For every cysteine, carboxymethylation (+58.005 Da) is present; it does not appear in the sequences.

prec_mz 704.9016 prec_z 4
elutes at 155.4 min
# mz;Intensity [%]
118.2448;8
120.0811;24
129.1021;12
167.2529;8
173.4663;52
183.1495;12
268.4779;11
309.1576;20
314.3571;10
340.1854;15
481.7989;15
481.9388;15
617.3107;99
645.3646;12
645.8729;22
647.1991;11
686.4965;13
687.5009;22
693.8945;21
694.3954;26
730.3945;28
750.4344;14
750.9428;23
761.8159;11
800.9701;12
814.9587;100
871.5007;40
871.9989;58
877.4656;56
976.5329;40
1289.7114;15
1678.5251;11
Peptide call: KAQLVVIAHDVDPIELVVFLPALCR, probability 0.90
Formula: C130H214N32O35S
Calculated monoisotopic mass: 2815.5670 Da
Bond coverage: 9 of 24
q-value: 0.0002
Protein: Large ribosomal subunit protein eL8 (RPL7A, P62424)
Residues: 151-175
Protein's organism: Homo sapiens
Measured neutral mass: 2815.577 Da
Peak assignments:
mz,ion
120.0811,immonium F
309.1576,y5 2+
340.1854,int. PIE
617.3107,y5
645.3646,b12 2+
693.8945,b13 2+
694.3954,b13 2+ iso1
730.3945,y6
750.4344,b14 2+
750.9428,b14 2+ iso1
814.9587,b15 2+
871.5007,b16 2+
871.9989,b16 2+ iso1
877.4656,y7
976.5329,y8

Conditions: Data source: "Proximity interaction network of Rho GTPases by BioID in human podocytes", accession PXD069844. Source species: Homo sapiens. Doxycycline-induced BirA-Rho GTPase, 50 uM biotin 16 h, RIPA lysis, streptavidin pulldown, gel stacking band, trypsin digestion, nanoLC 3 h gradient, Orbitrap Fusion HCD, Mascot search. The sample: material: immortalized podocytes, streptavidin pulldown. Enzyme used for proteolysis: trypsin. Source instrument: Orbitrap Fusion.